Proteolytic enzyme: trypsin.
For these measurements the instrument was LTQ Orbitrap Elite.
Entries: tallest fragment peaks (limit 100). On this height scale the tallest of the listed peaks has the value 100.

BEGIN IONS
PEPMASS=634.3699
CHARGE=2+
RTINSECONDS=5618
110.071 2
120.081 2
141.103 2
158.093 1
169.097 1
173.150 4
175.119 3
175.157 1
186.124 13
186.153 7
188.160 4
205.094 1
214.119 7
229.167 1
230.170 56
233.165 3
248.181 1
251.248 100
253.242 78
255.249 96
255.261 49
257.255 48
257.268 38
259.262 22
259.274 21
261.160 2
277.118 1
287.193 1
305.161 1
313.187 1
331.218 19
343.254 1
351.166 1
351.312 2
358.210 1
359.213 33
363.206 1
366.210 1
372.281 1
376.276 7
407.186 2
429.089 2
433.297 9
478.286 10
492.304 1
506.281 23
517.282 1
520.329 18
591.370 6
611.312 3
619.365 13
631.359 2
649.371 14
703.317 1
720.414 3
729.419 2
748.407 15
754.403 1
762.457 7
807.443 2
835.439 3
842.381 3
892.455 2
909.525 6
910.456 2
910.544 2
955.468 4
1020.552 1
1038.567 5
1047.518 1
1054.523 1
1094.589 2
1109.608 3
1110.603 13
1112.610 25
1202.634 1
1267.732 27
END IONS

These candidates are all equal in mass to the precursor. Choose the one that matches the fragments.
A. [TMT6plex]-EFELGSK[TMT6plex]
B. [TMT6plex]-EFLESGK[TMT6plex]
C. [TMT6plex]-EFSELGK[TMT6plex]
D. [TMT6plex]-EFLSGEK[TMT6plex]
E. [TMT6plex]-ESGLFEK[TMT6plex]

B = [TMT6plex]-EFLESGK[TMT6plex].

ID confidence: 0.99
Fragment ions: immonium F 120.081 | cleaved tag 230.170 | a1 331.218 | b1 359.213 | y1 376.276 | y2 433.297 | a2 478.286 | b2 506.281 | y3 520.329 | a3 591.370 | b3 619.365 | y4-H2O 631.359 | y4 649.371 | a4 720.414 | b4 748.407 | y5 762.457 | a5 807.443 | b5 835.439 | b6 892.455 | y6 909.525 | precursor 1267.732